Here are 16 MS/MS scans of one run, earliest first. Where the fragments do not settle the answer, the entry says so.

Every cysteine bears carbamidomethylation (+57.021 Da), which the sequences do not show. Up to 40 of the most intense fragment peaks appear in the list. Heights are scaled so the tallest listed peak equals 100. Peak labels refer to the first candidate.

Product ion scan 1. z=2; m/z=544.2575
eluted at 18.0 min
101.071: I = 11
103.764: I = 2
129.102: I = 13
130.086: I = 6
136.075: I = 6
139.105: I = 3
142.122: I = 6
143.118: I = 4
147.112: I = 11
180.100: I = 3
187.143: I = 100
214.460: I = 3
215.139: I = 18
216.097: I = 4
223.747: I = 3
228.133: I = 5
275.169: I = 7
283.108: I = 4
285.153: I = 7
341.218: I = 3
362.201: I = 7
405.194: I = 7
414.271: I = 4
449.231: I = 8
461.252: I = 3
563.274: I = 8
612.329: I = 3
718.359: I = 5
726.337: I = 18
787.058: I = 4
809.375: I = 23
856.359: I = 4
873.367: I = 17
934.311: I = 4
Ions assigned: 147.11 -> y1; 275.17 -> y3; 362.20 -> y4; 449.23 -> y5; 563.27 -> y6; 726.34 -> y7; 873.37 -> y8; 215.14 -> b2; 129.10 -> y1-H2O; 130.09 -> y1-NH3; 809.38 -> y8-CH4SO; 187.14 -> a2; 216.10 -> internal SGA; 136.08 -> immonium Y
Ranked matches:
  TIM[Oxidation]YNSSGAK: very strong
PTMs: oxidation on M3; Bond coverage: 7 of 9

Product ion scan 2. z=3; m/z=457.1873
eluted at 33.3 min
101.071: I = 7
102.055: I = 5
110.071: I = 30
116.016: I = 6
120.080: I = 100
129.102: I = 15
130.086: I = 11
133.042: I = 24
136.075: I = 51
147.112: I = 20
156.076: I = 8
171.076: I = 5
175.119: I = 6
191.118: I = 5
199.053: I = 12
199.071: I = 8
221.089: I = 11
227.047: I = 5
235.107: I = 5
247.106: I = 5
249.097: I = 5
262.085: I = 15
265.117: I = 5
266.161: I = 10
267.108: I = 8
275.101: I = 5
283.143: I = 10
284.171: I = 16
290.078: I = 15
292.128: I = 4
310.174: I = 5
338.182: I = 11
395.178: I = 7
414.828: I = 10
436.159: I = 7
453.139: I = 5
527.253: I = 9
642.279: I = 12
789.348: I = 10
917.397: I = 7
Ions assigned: 147.11 -> y1; 284.17 -> y2; 527.25 -> y4; 642.28 -> y5; 789.35 -> y6; 395.18 -> y6^2+; 917.40 -> y8; 290.08 -> b2; 453.14 -> b3; 129.10 -> y1-H2O; 130.09 -> y1-NH3; 266.16 -> y2-H2O; 133.04 -> a1; 262.09 -> a2; 221.09 -> internal YG; 249.10 -> internal EH-H2O; 267.11 -> internal EH; 292.13 -> internal YGA; 102.06 -> immonium E; 110.07 -> immonium H; 120.08 -> immonium F; 136.08 -> immonium Y
Ranked matches:
  CEYGAFDNEHK: very strong
PTMs: only the fixed ones; Bond coverage: 7 of 10

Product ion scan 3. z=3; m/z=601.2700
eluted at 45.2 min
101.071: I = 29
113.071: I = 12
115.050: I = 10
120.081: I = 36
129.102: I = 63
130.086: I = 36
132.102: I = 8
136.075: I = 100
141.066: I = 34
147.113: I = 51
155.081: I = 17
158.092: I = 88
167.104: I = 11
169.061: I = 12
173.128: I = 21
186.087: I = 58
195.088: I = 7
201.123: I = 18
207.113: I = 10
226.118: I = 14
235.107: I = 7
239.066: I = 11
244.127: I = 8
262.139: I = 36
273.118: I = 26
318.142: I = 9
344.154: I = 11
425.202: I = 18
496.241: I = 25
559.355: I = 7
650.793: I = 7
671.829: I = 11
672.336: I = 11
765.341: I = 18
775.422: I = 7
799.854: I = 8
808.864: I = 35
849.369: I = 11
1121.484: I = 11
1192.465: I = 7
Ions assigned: 147.11 -> y1; 262.14 -> y2; 425.20 -> y3; 496.24 -> y4; 650.79 -> y10^2+; 765.34 -> y12^2+; 808.86 -> y13^2+; 186.09 -> b2; 273.12 -> b3; 129.10 -> y1-H2O; 130.09 -> y1-NH3; 244.13 -> y2-H2O; 799.85 -> y13-H2O^2+; 169.06 -> b2-NH3; 158.09 -> a2; 207.11 -> internal AY-CO; 235.11 -> internal AY; 101.07 -> immonium Q; 120.08 -> immonium F; 136.08 -> immonium Y
Ranked matches:
  NASTQERND[Methyl]FEAYDK: very weak
  NASTQER[Methyl]NDFEAYDK: very weak
  NASTQE[Methyl]RNDFEAYDK: very weak
  NASTQERNDFE[Methyl]AYDK: very weak
Positional isomers that this scan does not fully resolve.

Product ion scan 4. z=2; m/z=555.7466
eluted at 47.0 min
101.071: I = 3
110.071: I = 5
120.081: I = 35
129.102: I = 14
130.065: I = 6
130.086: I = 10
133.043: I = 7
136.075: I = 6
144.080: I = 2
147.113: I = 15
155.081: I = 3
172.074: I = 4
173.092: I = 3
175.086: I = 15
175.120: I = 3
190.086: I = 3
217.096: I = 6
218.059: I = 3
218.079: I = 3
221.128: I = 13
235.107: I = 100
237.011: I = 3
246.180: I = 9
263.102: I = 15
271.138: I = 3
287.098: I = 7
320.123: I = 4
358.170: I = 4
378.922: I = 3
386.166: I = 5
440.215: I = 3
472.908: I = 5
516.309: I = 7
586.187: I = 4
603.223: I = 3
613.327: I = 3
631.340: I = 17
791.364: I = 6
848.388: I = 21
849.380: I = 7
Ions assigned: 147.11 -> y1; 246.18 -> y2; 516.31 -> y5; 631.34 -> y6; 791.36 -> y7; 848.39 -> y8; 263.10 -> b2; 320.12 -> b3; 129.10 -> y1-H2O; 130.09 -> y1-NH3; 235.11 -> a2; 218.06 -> internal GC; 271.14 -> internal GNV; 287.10 -> internal N[Deamidated]GN; 386.17 -> internal N[Deamidated]GNV; 120.08 -> immonium F; 133.04 -> immonium C(cam)
Ranked matches:
  DFGCN[Deamidated]GNVVK: very strong
PTMs: deamidation on N5; Bond coverage: 6 of 9

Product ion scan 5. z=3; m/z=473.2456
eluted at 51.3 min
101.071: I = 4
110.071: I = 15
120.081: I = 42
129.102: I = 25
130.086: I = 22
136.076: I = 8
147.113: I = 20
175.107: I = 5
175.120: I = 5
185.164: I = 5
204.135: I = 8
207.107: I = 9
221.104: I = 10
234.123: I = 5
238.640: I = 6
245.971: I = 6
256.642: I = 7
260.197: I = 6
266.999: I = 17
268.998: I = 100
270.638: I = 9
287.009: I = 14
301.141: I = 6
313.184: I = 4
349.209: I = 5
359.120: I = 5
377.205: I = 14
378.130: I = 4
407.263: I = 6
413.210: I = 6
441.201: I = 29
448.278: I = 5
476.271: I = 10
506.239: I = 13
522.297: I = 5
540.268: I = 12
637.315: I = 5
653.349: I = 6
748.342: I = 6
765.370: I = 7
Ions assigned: none made
Ranked matches: no confident match

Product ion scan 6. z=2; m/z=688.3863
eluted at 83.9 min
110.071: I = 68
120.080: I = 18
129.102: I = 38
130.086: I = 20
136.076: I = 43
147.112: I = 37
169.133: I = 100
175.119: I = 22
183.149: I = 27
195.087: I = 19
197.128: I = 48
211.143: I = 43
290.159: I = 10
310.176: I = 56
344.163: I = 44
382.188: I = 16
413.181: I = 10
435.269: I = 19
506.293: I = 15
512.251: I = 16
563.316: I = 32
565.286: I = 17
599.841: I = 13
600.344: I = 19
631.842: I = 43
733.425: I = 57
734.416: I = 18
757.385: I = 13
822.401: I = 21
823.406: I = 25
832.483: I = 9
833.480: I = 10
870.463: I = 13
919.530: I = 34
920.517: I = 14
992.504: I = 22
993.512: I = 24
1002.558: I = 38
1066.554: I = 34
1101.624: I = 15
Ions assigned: 147.11 -> y1; 506.29 -> y4; 563.32 -> y5; 733.43 -> y7; 832.48 -> y8; 919.53 -> y9; 1066.55 -> y10; 631.84 -> y12^2+; 211.14 -> b2; 870.46 -> b9; 129.10 -> y1-H2O; 130.09 -> y1-NH3; 1002.56 -> y10-CH4SO; 1101.62 -> y11-CH4SO; 599.84 -> y12-CH4SO^2+; 183.15 -> a2; 344.16 -> internal PVM[Oxidation]; 120.08 -> immonium F
Ranked matches:
  IPVM[Oxidation]SVGLGP[Oxidation]VFK: weak

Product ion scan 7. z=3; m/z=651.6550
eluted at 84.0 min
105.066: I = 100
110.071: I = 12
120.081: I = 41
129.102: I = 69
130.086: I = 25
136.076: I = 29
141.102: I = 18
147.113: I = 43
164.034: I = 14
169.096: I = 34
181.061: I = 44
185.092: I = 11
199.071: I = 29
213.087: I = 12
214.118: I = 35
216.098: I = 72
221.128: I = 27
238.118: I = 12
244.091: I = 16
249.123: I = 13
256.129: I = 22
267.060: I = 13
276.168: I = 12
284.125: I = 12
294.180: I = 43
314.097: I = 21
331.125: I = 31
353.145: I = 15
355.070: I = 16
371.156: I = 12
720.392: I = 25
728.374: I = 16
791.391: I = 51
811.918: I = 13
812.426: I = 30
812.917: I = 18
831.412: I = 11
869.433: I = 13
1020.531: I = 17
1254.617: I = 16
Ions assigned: 147.11 -> y1; 294.18 -> y2; 216.10 -> b3; 129.10 -> y1-H2O; 130.09 -> y1-NH3; 276.17 -> y2-H2O; 120.08 -> immonium F; 136.08 -> immonium Y
Ranked matches:
  TGGNTPLGAYVYSVYDFK isolated at M+1: weak
  TGGN[Deamidated]TPLGAYVYSVYDFK: very weak
Either deamidation, or the instrument picked a heavier isotope.

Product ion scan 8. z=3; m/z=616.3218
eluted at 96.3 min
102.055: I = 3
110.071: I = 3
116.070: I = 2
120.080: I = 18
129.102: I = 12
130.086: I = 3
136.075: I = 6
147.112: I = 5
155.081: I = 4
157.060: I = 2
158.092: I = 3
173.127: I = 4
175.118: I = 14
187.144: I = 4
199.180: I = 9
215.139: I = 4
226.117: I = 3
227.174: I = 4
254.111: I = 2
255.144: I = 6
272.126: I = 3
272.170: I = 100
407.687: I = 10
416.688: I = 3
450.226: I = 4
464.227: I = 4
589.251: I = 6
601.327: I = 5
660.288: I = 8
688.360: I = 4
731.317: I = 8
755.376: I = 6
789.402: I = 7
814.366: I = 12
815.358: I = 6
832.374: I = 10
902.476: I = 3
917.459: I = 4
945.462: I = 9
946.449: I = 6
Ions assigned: 175.12 -> y1; 272.17 -> y2; 601.33 -> y5; 688.36 -> y6; 789.40 -> y7; 902.48 -> y8; 589.25 -> b5; 660.29 -> b6; 731.32 -> b7; 832.37 -> b8; 416.69 -> b8^2+; 945.46 -> b9; 158.09 -> y1-NH3; 255.14 -> y2-NH3; 814.37 -> b8-H2O; 815.36 -> b8-NH3; 407.69 -> b8-H2O^2+; 464.23 -> b9-H2O^2+; 917.46 -> a9; 187.14 -> internal TL-CO; 199.18 -> internal LL-CO; 215.14 -> internal TL; 227.17 -> internal LL; 102.06 -> immonium E
Ranked matches:
  RTDSEAATLLTSTIDPR: very strong
PTMs: none; Bond coverage: 10 of 16

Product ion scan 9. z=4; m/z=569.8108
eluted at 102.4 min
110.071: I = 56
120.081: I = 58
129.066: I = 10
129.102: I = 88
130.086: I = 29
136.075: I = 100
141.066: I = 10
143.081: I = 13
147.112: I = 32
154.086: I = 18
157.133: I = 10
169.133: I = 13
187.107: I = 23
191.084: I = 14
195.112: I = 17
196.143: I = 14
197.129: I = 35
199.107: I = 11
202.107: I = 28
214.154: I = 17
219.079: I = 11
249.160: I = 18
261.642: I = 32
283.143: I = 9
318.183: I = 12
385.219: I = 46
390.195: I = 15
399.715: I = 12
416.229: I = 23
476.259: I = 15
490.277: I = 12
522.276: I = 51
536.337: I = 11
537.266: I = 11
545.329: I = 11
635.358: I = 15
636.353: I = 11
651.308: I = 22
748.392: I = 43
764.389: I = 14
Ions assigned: 147.11 -> y1; 390.20 -> y3; 537.27 -> y4; 651.31 -> y5; 764.39 -> y6; 385.22 -> b3; 522.28 -> b4; 261.64 -> b4^2+; 635.36 -> b10^2+; 129.10 -> y1-H2O; 130.09 -> y1-NH3; 110.07 -> immonium H; 120.08 -> immonium F; 136.08 -> immonium Y
Ranked matches:
  RIDHVYFKPIQ[Deamidated]LINFNEK isolated at M+1: weak
  RIDHVYFKPIQLINFNEK isolated at M+2: very weak
Either deamidation, or the instrument picked a heavier isotope.

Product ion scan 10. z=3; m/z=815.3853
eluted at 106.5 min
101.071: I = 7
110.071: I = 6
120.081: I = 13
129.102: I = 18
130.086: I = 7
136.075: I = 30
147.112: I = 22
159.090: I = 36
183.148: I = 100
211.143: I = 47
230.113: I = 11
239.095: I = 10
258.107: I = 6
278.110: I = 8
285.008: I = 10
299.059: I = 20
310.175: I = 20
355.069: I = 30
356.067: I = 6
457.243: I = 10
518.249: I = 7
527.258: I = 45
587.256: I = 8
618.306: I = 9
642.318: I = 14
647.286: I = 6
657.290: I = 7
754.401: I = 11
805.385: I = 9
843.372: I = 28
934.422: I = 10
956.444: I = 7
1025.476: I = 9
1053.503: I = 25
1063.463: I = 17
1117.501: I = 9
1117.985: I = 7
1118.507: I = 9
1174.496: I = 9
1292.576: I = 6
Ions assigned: 147.11 -> y1; 310.18 -> y2; 457.24 -> y3; 642.32 -> y5; 805.39 -> y6; 934.42 -> y7; 1117.50 -> y18^2+; 211.14 -> b2; 754.40 -> b6; 129.10 -> y1-H2O; 130.09 -> y1-NH3; 183.15 -> a2; 230.11 -> internal TQ; 278.11 -> internal YN; 101.07 -> immonium Q; 120.08 -> immonium F; 136.08 -> immonium Y; 159.09 -> immonium W
Ranked matches:
  PLWSRNPSEVTQDEYNAFYK: strong
PTMs: none; Bond coverage: 8 of 19

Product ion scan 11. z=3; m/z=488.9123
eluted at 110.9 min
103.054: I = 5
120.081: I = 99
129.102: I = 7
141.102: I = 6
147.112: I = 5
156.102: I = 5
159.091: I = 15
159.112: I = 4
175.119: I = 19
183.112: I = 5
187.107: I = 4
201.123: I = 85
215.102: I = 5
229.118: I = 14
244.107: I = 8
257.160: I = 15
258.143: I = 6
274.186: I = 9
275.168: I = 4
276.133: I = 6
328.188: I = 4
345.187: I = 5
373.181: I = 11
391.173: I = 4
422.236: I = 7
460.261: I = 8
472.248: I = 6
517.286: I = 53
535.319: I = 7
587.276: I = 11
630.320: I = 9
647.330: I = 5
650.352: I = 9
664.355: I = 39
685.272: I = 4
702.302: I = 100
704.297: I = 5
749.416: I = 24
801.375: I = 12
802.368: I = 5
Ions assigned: 175.12 -> y1; 274.19 -> y2; 460.26 -> y3; 517.29 -> y4; 664.36 -> y5; 373.18 -> b3; 472.25 -> b4; 587.28 -> b5; 702.30 -> b6; 801.38 -> b7; 257.16 -> y2-NH3; 647.33 -> y5-NH3; 685.27 -> b6-NH3; 345.19 -> a3; 187.11 -> internal VD-CO; 201.12 -> internal D[Methyl]V-CO; 215.10 -> internal VD; 229.12 -> internal D[Methyl]V; 244.11 -> internal GW; 391.17 -> internal FGW; 120.08 -> immonium F; 159.09 -> immonium W
Ranked matches:
  RSD[Methyl]VDDVFGWVR: weak
  R[Methyl]SDVDDVFGWVR: very weak
Positional isomers that this scan does not fully resolve.

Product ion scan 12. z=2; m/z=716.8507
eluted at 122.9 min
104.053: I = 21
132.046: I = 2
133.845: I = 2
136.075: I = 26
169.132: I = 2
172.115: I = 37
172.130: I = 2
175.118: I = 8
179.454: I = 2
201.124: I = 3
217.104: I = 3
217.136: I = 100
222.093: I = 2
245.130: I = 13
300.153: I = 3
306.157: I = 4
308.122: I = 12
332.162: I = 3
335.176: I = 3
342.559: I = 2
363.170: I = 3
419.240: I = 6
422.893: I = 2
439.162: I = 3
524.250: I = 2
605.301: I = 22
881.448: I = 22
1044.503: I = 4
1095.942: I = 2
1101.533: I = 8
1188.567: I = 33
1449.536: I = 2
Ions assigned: 175.12 -> y1; 306.16 -> y2; 605.30 -> y5; 881.45 -> y7; 1044.50 -> y8; 1101.53 -> y9; 1188.57 -> y10; 245.13 -> b2; 332.16 -> b3; 217.14 -> a2; 201.12 -> internal IS; 300.15 -> internal GE[Methyl]V; 308.12 -> internal SGY; 104.05 -> immonium M; 136.08 -> immonium Y
Ranked matches:
  MISGYYLGE[Methyl]VMR: weak

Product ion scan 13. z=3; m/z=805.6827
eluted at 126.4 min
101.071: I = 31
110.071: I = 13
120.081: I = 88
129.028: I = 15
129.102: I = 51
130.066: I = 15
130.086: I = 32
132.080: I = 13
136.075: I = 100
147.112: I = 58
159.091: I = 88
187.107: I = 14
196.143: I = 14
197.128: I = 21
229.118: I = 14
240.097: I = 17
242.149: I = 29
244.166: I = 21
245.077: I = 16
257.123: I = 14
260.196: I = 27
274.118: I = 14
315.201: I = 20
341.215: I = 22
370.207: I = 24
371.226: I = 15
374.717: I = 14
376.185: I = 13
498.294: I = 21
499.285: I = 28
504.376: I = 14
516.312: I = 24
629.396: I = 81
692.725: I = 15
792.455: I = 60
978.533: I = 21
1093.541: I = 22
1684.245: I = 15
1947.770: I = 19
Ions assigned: 629.40 -> y6; 315.20 -> y6^2+; 110.07 -> immonium H
Ranked matches:
  KEGDDHVEDDDGEGGDDVGARAR isolated at M+1: weak

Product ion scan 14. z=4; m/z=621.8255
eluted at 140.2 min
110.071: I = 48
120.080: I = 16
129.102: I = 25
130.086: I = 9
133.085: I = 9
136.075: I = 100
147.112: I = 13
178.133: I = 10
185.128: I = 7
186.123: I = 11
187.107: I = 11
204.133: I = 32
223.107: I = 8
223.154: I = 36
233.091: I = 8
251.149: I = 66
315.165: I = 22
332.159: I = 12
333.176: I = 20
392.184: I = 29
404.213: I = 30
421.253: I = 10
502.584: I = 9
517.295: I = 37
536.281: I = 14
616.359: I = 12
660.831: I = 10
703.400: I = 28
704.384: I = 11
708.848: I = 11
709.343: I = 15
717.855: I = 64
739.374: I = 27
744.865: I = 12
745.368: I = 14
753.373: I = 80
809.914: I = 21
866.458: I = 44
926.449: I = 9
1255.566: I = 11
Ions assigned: 147.11 -> y1; 204.13 -> y2; 333.18 -> y3; 404.21 -> y4; 517.30 -> y5; 616.36 -> y6; 251.15 -> b2; 421.25 -> b4; 739.37 -> b14^2+; 129.10 -> y1-H2O; 130.09 -> y1-NH3; 186.12 -> y2-H2O; 187.11 -> y2-NH3; 315.17 -> y3-H2O; 926.45 -> b17-NH3^2+; 223.15 -> a2; 185.13 -> internal IA; 110.07 -> immonium H; 136.08 -> immonium Y
Ranked matches:
  HLGLQEN[Deamidated]ADRISAAVYEVIAEGK: weak
  HLGLQENADRISAAVYEVIAEGK isolated at M+1: very weak
  HLGLQ[Deamidated]ENADRISAAVYEVIAEGK: very weak
Either deamidation, or the instrument picked a heavier isotope.

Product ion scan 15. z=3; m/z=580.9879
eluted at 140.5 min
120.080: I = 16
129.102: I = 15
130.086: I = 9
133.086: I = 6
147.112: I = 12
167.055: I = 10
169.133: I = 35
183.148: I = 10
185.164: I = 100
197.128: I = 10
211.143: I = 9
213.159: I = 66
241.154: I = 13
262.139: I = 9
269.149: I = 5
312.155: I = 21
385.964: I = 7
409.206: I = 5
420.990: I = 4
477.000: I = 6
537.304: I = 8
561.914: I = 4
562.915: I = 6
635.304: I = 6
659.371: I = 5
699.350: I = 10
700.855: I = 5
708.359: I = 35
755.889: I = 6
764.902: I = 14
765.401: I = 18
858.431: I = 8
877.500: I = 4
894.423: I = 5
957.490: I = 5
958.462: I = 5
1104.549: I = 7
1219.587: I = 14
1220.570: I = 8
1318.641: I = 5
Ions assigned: none made
Ranked matches: unknown

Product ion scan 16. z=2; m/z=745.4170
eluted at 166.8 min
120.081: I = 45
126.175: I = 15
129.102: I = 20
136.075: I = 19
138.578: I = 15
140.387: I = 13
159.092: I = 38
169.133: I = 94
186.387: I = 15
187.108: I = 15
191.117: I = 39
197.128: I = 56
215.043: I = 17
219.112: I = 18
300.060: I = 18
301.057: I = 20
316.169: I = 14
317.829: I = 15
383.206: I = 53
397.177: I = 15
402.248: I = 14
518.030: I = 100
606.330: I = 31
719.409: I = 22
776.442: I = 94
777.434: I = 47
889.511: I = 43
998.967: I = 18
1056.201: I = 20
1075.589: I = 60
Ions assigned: none made
Ranked matches: unassigned

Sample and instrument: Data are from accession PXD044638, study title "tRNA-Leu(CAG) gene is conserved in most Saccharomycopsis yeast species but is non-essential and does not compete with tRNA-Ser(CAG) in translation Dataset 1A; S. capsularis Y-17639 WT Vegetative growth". Taxon: Saccharomycopsis capsularis. Cells scraped from plates, lysed and digested with LysC/trypsin using Preomics iST kit, with or without iST column fractionation; C18 nanoLC (60 or 180 min gradient) on Q Exactive, data-dependent top-12 HCD. Conditions of this sample: strain: NRRL Y-17639; genotype: wild type; material: cells; medium: YPD agar; time: vegetative growth, 3 days. enzyme=trypsin. Measured on Q Exactive (HCD).